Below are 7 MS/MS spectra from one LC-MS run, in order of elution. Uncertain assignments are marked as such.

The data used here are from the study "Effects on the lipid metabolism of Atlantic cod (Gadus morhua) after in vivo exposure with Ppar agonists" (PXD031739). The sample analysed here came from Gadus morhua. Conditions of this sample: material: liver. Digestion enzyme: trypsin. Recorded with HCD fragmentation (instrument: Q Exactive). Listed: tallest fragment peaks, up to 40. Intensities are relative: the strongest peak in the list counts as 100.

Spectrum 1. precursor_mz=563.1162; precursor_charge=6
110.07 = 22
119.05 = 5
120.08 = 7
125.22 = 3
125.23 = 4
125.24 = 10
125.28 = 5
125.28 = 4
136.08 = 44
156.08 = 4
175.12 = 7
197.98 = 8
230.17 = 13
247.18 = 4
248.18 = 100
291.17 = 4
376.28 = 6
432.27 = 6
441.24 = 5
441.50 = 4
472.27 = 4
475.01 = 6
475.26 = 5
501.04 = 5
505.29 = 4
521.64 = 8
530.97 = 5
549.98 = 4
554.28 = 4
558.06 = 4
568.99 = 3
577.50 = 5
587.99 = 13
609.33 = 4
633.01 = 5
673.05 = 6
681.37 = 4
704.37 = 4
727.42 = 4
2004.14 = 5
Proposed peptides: no peptide assigned

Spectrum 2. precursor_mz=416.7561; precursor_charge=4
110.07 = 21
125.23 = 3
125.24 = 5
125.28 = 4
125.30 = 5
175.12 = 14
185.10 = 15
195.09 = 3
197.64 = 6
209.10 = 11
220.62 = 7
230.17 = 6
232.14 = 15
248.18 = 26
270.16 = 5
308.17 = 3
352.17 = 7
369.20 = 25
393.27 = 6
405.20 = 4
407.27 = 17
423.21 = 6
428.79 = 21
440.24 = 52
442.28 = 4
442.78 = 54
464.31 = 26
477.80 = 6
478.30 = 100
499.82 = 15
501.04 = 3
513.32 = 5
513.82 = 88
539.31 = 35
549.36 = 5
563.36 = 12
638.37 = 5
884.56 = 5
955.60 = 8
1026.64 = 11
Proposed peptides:
1) (tmt)-LLALVDTVAVGHAR - 35%
Annotated peaks: 110.07 is immonium H; 175.12 is y1; 220.62 is y4++; 230.17 is intact tag; 270.16 is y5++; 423.21 is y4-NH3; 440.24 is y4; 539.31 is y5; 955.60 is b7

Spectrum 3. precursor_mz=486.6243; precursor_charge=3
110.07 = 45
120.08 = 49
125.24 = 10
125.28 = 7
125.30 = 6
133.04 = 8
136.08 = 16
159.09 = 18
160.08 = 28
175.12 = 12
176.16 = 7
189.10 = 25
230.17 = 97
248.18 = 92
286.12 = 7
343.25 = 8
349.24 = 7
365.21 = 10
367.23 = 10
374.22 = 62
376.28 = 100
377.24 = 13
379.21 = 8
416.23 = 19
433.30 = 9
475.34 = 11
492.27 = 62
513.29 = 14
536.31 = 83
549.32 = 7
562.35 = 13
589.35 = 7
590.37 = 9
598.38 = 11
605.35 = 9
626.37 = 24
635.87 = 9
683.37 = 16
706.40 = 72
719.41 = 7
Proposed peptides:
1) (tmt)-ADPLIEDVK(tmt) - 95%
Annotated peaks: 230.17 is intact tag; 376.28 is y1; 416.23 is b2; 475.34 is y2; 513.29 is b3; 590.37 is y3; 598.38 is a4; 626.37 is b4; 719.41 is y4

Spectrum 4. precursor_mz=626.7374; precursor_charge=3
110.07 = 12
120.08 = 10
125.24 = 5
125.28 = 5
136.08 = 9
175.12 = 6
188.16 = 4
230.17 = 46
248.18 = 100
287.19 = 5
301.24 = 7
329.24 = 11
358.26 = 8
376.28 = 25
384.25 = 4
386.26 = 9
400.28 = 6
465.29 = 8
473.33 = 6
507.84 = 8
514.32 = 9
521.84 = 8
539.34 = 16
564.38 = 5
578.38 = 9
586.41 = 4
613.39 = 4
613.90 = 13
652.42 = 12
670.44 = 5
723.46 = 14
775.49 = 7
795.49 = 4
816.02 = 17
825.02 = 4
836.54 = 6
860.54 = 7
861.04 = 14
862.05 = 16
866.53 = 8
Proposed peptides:
1) (tmt)-MPLARK(tmt)AIYK(tmt) - 75%
Annotated peaks: 136.08 is immonium Y; 230.17 is intact tag; 358.26 is y1-H2O; 376.28 is y1; 539.34 is y2; 578.38 is b6++; 613.90 is b7++; 652.42 is y3; 670.44 is b8++; 723.46 is y4

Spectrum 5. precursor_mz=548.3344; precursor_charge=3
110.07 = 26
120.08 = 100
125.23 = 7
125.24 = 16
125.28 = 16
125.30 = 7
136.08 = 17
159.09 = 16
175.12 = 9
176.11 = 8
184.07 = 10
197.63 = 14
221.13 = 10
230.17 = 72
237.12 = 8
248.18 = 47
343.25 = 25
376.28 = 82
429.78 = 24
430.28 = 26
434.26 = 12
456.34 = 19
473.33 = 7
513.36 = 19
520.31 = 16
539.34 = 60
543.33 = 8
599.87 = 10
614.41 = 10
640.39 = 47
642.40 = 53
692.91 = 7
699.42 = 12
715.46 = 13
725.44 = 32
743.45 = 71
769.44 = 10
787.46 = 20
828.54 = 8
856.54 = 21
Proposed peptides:
1) (tmt)-LLGETLFTYK(tmt) - 99%
Annotated peaks: 120.08 is immonium F; 136.08 is immonium Y; 230.17 is intact tag; 343.25 is b1; 376.28 is y1; 456.34 is b2; 513.36 is b3; 539.34 is y2; 614.41 is a4; 640.39 is y3; 642.40 is b4; 715.46 is a5; 725.44 is b5-H2O; 743.45 is b5; 769.44 is y4-H2O; 787.46 is y4; 828.54 is a6; 856.54 is b6

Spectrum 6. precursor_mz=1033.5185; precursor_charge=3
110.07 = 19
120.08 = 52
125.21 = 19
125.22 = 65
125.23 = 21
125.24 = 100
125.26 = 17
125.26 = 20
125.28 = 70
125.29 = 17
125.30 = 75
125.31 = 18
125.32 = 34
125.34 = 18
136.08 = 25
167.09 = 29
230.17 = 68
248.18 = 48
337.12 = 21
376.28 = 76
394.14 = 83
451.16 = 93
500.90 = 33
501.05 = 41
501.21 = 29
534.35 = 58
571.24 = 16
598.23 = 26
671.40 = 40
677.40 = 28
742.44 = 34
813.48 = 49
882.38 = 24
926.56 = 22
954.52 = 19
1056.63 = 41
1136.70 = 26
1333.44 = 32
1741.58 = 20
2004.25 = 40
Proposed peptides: none found

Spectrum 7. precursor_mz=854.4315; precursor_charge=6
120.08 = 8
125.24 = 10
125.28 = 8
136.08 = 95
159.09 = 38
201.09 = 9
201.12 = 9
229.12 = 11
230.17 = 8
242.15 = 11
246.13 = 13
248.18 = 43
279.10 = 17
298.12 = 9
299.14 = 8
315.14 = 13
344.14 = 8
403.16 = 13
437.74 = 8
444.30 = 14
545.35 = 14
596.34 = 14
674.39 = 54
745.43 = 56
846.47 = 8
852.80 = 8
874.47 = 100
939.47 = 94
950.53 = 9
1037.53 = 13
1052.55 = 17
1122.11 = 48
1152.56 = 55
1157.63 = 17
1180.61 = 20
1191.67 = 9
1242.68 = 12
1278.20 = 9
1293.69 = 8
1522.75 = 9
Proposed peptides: none found